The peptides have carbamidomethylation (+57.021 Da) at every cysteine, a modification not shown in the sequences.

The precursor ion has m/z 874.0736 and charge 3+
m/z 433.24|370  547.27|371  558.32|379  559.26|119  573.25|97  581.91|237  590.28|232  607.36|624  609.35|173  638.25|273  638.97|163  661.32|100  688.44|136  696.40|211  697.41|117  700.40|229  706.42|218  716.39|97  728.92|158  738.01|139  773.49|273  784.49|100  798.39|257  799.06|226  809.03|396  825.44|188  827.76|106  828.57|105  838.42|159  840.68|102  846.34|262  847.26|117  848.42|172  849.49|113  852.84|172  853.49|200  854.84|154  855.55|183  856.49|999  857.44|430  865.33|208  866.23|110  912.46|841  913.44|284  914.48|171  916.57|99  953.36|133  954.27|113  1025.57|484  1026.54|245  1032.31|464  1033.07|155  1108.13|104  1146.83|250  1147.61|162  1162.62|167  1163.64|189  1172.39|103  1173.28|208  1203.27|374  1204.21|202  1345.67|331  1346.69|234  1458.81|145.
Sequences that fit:
  SKINDGTSYYTDIHLSESGM(ox)MVR: 0.55
  SKINDGTSYYTDIHLSESGMM(ox)VR: 0.45
Same sequence; the site is what is uncertain.
Identified fragments (best match): 558.32 [b5+], 559.26 [b5+ 13C], 581.91 [y10++], 609.35 [y5+], 638.25 [y11++], 688.44 [a7+ or y18+++], 696.40 [y6+], 697.41 [y6+ 13C], 716.39 [b7+], 798.39 [b14++], 825.44 [y7+], 854.84 [b15++], 912.46 [y8+], 913.44 [y8+ 13C], 953.36 [y16++], 1025.57 [y9+], 1026.54 [y9+ 13C], 1032.31 [y18++], 1146.83 [y20++], 1162.62 [y10+], 1203.27 [y21++], 1345.67 [b12+], 1346.69 [b12+ 13C], 1458.81 [b13+]

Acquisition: The sample is from Cutibacterium granulosum DSM 20700. Enzymatic digestion was performed using trypsin. For these measurements the instrument was Orbitrap Fusion Lumos and fragmentation was done by CID. Fragments were measured at unit resolution, so match them within 0.5 m/z.